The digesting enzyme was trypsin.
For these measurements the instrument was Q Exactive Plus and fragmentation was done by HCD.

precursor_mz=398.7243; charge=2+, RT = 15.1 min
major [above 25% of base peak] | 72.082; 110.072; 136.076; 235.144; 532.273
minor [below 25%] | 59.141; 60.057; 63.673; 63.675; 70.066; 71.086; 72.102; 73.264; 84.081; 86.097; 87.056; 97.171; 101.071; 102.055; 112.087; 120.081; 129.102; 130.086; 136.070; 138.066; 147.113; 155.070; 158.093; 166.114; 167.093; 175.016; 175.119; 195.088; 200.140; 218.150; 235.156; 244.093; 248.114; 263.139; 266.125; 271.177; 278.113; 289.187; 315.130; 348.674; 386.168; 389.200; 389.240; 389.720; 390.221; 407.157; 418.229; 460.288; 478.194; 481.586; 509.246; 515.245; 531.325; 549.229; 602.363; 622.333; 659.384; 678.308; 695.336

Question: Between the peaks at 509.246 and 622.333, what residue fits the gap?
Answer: Measured gap 113.087 versus residue mass 113.084: a match to leucine or isoleucine (L/I).

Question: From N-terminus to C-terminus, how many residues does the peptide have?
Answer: Residue count: 8.

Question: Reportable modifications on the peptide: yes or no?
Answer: The answer is no.

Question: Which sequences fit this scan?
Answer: HGAATALR
Probability correct: 99%

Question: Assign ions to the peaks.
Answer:
175.12 → y1
460.29 → y4
531.33 → y5
602.36 → y6
659.38 → y7
195.09 → b2
266.13 → b3
509.25 → b6
622.33 → b7
158.09 → y1-NH3
271.18 → y2-NH3
248.11 → b3-H2O
167.09 → a2
389.72 → parent-H2O^2+
86.10 → imm(L/I)
110.07 → imm(H)
112.09 → imm(R-NH3)
390.22 → parent-H2O^2+ iso1
Probable second peptide in the scan: VYNEAAK [z=2] - y1 147.11, y2 218.15, b2 263.14, y3 289.19, y4 418.23, y5 532.27, y6 695.34